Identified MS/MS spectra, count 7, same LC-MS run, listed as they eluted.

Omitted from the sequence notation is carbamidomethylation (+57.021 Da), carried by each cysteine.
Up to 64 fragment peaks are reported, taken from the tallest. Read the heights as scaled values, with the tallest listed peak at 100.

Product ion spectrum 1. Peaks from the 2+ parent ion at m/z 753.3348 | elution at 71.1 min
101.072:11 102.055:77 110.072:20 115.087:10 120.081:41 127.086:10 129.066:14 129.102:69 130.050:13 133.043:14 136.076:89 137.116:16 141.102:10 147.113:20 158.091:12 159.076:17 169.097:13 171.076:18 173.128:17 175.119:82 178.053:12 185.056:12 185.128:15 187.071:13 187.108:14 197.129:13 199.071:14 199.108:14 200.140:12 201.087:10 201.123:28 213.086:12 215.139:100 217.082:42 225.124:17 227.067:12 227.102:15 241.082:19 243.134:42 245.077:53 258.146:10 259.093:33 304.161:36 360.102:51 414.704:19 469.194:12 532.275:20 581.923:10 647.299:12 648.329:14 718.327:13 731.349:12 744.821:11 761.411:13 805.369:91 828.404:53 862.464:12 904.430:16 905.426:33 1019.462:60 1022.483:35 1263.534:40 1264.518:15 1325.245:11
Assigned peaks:
175.12,y1
304.16,y2
532.28,y4
647.30,y5
805.37,y7
904.43,y8
1019.46,y9
1263.53,y11
243.13,b2
158.09,y1-NH3
225.12,b2-H2O
469.19,b4-H2O
102.06,a1
215.14,a2
744.82,precursor-NH3 2+
258.15,int VSA
360.10,int N[Deamidated]ED
Proposed peptide: ELN[Deamidated]EDVSADVEER
Posterior probability: 99%

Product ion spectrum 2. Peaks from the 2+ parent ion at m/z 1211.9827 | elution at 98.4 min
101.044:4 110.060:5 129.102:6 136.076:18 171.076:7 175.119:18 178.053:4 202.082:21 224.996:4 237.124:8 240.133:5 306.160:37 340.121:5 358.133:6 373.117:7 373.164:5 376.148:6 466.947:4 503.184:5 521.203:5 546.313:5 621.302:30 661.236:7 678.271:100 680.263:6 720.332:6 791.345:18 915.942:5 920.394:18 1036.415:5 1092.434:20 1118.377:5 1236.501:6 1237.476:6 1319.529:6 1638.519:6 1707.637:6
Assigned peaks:
175.12,y1
306.16,y2
678.27,y5
791.35,y6
920.39,y7
1092.43,y9
1236.50,y11
202.08,b2
376.15,b4
661.24,y5-NH3
1319.53,y12-CH4SO
358.13,b4-H2O
521.20,b5-H2O
373.12,int PCD
136.08,imm. Y
Proposed peptide: SNSSYLGSDEM[Oxidation]GSGDELPCDMR
Posterior probability: 90%

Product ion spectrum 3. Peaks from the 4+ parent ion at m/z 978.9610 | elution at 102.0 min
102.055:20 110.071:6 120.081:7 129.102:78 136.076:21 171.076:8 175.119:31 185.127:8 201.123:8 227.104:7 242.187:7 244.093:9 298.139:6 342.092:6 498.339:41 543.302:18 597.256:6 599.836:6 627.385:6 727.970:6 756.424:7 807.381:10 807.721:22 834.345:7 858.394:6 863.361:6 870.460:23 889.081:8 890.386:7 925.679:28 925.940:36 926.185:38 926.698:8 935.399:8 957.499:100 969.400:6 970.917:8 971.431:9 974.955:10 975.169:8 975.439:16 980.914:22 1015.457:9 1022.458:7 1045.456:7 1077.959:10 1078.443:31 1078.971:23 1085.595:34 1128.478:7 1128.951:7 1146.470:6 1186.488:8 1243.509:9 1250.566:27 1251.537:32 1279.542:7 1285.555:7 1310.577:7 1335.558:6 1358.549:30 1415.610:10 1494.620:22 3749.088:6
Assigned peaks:
175.12,y1
498.34,y4
627.39,y5
756.42,y6
870.46,y7
957.50,y8
1085.60,y9
543.30,y9 2+
599.84,y10 2+
807.38,y21 3+
597.26,b5
1022.46,b10
1250.57,b12
1077.96,b20 2+
1128.48,b21 2+
298.14,int PEA
102.06,imm. E
807.72,y21 3+ isotope
Proposed peptide: [Acetyl]-GDPERPEAAGLDQDERSSSDTNESEIKSNEEPLLR
Posterior probability: 90%

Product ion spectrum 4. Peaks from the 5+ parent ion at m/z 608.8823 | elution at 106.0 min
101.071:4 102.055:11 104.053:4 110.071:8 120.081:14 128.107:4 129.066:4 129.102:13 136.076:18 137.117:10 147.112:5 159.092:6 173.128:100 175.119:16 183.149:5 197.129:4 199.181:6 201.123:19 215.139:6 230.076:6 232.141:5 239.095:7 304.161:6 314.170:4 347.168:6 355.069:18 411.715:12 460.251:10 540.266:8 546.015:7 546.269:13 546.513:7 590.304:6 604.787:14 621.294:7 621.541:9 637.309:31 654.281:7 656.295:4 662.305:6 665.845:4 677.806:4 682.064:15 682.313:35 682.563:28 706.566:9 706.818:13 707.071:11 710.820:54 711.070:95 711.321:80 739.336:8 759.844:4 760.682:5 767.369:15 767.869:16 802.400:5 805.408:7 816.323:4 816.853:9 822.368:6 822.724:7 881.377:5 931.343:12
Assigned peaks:
175.12,y1
304.16,y2
411.72,y6 2+
540.27,y8 2+
604.79,y9 2+
662.31,y10 2+
767.37,y12 2+
637.31,y15 3+
201.12,b2
590.30,y4-NH3
173.13,a2
101.07,imm. Q
102.06,imm. E
120.08,imm. F
136.08,imm. Y
159.09,imm. W
767.87,y12 2+ isotope
Proposed peptide: SLDNEWDRDYGRPLDEQESQFRER
Posterior probability: 90%

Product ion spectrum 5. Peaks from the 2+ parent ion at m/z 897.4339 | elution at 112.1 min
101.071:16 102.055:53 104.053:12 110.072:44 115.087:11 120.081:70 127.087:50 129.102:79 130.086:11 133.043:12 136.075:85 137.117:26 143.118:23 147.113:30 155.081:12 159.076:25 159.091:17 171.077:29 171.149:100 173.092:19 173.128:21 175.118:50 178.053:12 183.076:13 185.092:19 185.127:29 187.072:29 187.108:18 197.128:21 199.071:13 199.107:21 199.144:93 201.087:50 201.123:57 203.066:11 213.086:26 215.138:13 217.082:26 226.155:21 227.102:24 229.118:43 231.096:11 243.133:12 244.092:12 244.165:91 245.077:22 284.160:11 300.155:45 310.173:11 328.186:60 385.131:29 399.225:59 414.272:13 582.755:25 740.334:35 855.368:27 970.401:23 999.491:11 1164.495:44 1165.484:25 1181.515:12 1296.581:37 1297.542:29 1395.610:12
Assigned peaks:
147.11,y1
244.17,y2
414.27,y4
1181.52,y11
1296.58,y12
1395.61,y13
199.14,b2
328.19,b3
399.23,b4
129.10,y1-H2O
130.09,y1-NH3
226.16,y2-H2O
1164.50,y11-NH3
582.76,y11-NH3 2+
310.17,b3-H2O
171.15,a2
300.16,int VEA
102.06,imm. E
120.08,imm. F
Proposed peptide: VVEAVN[Deamidated]SDSDSEFGIPK
Posterior probability: 95%
Other contenders: VVEAVNSDSDSEFGIPK as its M+1 isotope (prob. 5%)

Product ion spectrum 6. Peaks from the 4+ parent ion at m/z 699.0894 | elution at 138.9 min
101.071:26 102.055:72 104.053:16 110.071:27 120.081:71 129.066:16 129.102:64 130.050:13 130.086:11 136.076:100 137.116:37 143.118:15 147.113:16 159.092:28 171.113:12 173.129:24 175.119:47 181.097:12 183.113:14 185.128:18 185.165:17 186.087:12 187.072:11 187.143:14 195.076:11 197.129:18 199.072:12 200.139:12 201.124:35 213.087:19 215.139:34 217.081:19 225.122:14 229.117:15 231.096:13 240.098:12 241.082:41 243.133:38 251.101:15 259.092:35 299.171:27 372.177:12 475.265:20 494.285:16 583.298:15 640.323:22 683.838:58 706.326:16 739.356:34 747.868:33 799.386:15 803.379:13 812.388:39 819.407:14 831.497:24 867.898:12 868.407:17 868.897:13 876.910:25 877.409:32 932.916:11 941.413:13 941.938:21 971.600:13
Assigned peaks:
175.12,y1
494.29,y3
475.27,y7 2+
583.30,y9 2+
640.32,y10 2+
683.84,y11 2+
747.87,y12 2+
812.39,y13 2+
876.91,y14 2+
171.11,b2
299.17,b3
799.39,b7
706.33,y5-NH3
819.41,y6-NH3
739.36,y12-NH3 2+
803.38,y13-H2O 2+
867.90,y14-H2O 2+
932.92,y15-NH3 2+
143.12,a2
372.18,int LEE
101.07,imm. Q
102.06,imm. E
136.08,imm. Y
868.41,y14-H2O 2+ isotope
877.41,y14 2+ isotope
Proposed peptide: LGQLEEELEEEQSNSELLNDRYR
Posterior probability: 99%

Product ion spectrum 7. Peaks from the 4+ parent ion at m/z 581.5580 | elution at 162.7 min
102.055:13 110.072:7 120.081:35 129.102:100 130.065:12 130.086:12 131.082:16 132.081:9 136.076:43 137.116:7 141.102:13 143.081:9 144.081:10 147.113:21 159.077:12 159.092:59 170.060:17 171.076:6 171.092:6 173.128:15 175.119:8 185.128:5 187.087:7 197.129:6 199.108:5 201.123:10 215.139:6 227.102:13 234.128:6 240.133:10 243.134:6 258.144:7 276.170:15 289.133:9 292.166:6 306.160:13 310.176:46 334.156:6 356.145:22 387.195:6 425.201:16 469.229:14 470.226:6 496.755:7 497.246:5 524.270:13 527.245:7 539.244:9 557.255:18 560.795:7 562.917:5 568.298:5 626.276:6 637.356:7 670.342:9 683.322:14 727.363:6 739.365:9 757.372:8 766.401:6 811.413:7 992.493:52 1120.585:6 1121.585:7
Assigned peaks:
147.11,y1
310.18,y2
425.20,y3
524.27,y4
637.36,y5
766.40,y6
992.49,y8
496.76,y8 2+
1120.59,y9
560.80,y9 2+
129.10,y1-H2O
130.09,y1-NH3
292.17,y2-H2O
683.32,b6-NH3
102.06,a1
356.15,int PEE
469.23,int PEEL
568.30,int PEELV
120.08,imm. F
136.08,imm. Y
1121.59,y9 isotope
Proposed peptide: [Acetyl]-SAEKEISLRFKPEELVDYK
Posterior probability: 90%

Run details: The sample was prepared from Homo sapiens. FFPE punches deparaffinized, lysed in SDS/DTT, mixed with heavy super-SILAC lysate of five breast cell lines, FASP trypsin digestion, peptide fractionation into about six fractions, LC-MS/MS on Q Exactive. Sample conditions: material: breast tumour tissue (FFPE) spiked with super-SILAC mix. Digestion enzyme: trypsin. The data were collected using HCD fragmentation.